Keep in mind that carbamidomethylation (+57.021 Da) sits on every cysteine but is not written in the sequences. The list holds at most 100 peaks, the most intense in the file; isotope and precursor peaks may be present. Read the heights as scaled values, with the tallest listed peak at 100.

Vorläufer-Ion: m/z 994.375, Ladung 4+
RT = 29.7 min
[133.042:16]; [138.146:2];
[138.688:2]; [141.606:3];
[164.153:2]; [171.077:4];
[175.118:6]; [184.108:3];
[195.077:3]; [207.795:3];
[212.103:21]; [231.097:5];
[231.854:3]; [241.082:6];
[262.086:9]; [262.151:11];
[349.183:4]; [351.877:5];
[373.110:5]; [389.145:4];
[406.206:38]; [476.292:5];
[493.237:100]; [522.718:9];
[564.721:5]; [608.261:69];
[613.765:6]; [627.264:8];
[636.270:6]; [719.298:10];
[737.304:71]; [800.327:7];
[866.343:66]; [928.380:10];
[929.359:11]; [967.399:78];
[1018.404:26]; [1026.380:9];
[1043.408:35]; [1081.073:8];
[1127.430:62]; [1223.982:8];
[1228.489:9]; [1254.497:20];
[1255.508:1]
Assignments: 175.118 -> y1 +R; 262.151 -> y2 +S; 349.183 -> y3 +S; 406.206 -> y4 +G; 493.237 -> y5 +S; 608.261 -> y6 +D; 737.304 -> y7 +E; 866.343 -> y8 +E; 967.399 -> y9 +T; 1127.430 -> y10 +C; 1228.489 -> y11 +T; 636.270 -> b11^2; 719.298 -> y7-H2O; 241.082 -> b2-NH3; 800.327 -> b7-NH3; 928.380 -> b8-H2O; 929.359 -> b8-NH3; 1043.408 -> b9-NH3; 1254.497 -> b11-NH3; 627.264 -> b11-H2O^2; 184.108 -> internal-NP-CO; 212.103 -> internal-NP; 231.097 -> internal-TE; 262.086 -> internal-TC; 133.042 -> Imm-C(cam); 1255.508 -> b11-NH3 13C
Ranking:
1) QEGDKCVENPNPTCNENNGGCDADATCTEEDSGSSR: very likely
Chemical formula: C148H232N50O71S4; Calculated mass: 3973.4963 Da; Backbone bonds with an ion: 12 of 35; Protein's organism: Plasmodium falciparum; Neutral mass: 3973.471 Da

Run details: Sample: Plasmodium falciparum 3D7. Saponin-lysed parasites; YnMyr-labelled proteins clicked to AzTB biotin, neutravidin-enriched, reduced, alkylated, on-bead trypsin digested, StageTip desalted; nanoLC C18 50 cm, Q Exactive DDA HCD, label-free quantification. Sample conditions: strain: 3D7; material: schizont-stage parasites (saponin-lysed infected erythrocytes); treatment: vehicle (DMSO); time: 11 hours labelling, 34 to 45 hours post-invasion; medium: RPMI 1640 with Albumax II; extract: YnMyr-labelled proteins, neutravidin enriched. Proteolysis: trypsin. The measurements were made on Q Exactive.